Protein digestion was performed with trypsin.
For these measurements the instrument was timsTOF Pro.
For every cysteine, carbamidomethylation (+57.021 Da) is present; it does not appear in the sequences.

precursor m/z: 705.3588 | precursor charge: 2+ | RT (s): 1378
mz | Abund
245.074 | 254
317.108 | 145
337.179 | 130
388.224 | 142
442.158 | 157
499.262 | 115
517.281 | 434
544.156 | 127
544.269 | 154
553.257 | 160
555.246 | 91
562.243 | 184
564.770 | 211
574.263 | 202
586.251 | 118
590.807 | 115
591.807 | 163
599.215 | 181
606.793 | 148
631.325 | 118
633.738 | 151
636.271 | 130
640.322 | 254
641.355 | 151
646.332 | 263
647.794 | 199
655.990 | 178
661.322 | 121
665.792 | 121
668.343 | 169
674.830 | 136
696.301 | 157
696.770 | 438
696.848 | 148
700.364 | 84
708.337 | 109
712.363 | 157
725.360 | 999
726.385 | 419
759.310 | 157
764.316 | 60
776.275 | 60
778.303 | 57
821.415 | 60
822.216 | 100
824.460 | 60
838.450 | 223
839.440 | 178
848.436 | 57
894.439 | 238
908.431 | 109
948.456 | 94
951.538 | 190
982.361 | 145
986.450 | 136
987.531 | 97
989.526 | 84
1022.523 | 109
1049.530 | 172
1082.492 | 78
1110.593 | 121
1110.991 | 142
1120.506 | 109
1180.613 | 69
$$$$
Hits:
1) TQNDLIHAENVR	0.50
2) TQNDIIHAENVR	0.50
These differ only by I and L, which have the same mass.
Fragment matches for the leading candidate: 388.22 -> y3, 517.28 -> y4, 725.36 -> y6, 838.45 -> y7, 951.54 -> y8, 1180.61 -> y10, 590.81 -> y10^2, 499.26 -> y4-18, 708.34 -> y6-17, 821.42 -> y7-17, 1049.53 -> y9-17, 646.33 -> y11-17^2, 442.16 -> b4-17, 555.25 -> b5-17, 696.85 -> parent-17^2